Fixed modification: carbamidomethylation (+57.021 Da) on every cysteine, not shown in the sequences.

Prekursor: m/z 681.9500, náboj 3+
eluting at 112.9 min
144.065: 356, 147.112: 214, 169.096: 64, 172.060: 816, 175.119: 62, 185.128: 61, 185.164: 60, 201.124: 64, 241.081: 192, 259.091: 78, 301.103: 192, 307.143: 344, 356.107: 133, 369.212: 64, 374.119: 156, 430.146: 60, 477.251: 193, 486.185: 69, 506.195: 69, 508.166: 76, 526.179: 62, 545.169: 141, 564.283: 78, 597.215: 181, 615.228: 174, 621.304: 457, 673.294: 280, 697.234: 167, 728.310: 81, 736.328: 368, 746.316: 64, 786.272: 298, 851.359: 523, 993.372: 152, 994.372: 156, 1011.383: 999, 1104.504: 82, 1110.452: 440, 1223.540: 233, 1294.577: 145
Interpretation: CEEETTALVCDN(deam)GSGLCK
How sure: 99%
Competing matches: none
Elemental formula: C79H130N22O35S3
Precursor mass error: +2.5 ppm
Bonds covered: 11 of 17
Protein match: Actin, gamma-enteric smooth muscle (ACTG2, P63267)
Protein positions: 2-19
Species: Homo sapiens
Residues whose order the peaks leave open: C1-T6, G15-L16
Explained peaks: 147.112 y(1), 185.128 internal AL, 241.081 internal EE-18, 259.091 internal EE, 307.143 y(2), 477.251 y(4), 506.195 y(9)(2+), 564.283 y(5), 621.304 y(6), 736.328 y(7), 851.359 y(8), 993.372 y(9)-18, 994.372 y(9)-17, 1011.383 y(9), 1110.452 y(10), 1223.540 y(11), 1294.577 y(12)

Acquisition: Source species: Homo sapiens. enzyme=trypsin. Fragmentation = HCD.